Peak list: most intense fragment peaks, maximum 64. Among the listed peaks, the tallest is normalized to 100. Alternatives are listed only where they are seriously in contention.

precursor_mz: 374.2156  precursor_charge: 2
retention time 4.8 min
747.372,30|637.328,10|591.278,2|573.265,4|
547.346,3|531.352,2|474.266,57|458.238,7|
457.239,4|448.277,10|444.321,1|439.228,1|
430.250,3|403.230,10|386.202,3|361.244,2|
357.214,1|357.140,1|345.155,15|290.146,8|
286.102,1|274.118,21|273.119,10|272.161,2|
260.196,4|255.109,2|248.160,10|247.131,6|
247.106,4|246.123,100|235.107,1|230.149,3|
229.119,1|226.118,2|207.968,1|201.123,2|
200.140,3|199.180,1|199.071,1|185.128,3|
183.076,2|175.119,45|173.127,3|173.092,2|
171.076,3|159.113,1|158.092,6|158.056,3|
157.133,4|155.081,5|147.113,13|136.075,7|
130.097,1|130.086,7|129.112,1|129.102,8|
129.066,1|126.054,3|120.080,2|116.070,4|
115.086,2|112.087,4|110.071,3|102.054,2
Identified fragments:
ion	m/z
y1	147.113
y2	248.160
y3	361.244
y4	448.277
y5	547.346
y1-H2O	129.102
y1-NH3	130.086
y2-H2O	230.149
b2-H2O	183.076
a1	102.054
a2	173.092
a3	272.161
Rank 1: EAVSLTK
Probability: 80%
Measured neutral mass: 746.417 Da

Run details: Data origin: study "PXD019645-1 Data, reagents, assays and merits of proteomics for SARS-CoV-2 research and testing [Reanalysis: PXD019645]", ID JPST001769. The proteins had been digested by trypsin. Instrument = Orbitrap Fusion Lumos.